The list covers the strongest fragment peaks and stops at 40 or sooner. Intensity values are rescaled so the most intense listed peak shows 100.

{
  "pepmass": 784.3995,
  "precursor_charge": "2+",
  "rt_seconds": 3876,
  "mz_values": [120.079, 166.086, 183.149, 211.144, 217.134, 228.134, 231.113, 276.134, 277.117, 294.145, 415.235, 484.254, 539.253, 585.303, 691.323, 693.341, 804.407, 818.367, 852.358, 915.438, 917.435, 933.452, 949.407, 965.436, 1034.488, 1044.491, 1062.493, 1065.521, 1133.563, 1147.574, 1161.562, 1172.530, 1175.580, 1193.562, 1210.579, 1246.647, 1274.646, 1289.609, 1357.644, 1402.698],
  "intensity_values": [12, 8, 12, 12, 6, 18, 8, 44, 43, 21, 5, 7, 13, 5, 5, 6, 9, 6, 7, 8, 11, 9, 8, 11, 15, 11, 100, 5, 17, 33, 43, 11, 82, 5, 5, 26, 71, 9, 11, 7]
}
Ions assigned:
  166.086 y1
  294.145 y2
  415.235 b4
  804.407 b8
  933.452 b9
  1062.493 b10
  1175.580 b11
  1274.646 b12
  1402.698 b13
  276.134 y2-18
  277.117 y2-17
  915.438 b9-18
  1044.491 b10-18
  693.341 b13-17^2+
  1246.647 a12
  183.149 internal LP-28
  211.144 internal LP
  228.134 internal VQ
  120.079 imm. F
Best hit: GLPFGCTKEEIVQF (99%)
Elemental formula: C72H110N16O21S
Calculated monoisotopic mass: 1566.7752 Da
Mass error: +5.9 ppm
Intensity explained: 68%
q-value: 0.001
Protein match: Heterogeneous nuclear ribonucleoprotein F (HNRNPF, P52597)
Position in protein: 117-130
Taxon: Homo sapiens
Measured neutral mass: 1566.784 Da

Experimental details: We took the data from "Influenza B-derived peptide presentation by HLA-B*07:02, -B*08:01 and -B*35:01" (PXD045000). organism=Homo sapiens. Sample details: strain: C1R.B*35:01; material: B-lymphoblastoid cells; genotype: transfected with HLA-B*35:01; treatment: uninfected; extract: HLA class I peptides immunopurified with W6/32 antibody; fraction: pool 3. Was there a digestion step? No, the peptides were measured without protease treatment. Acquired on Q Exactive.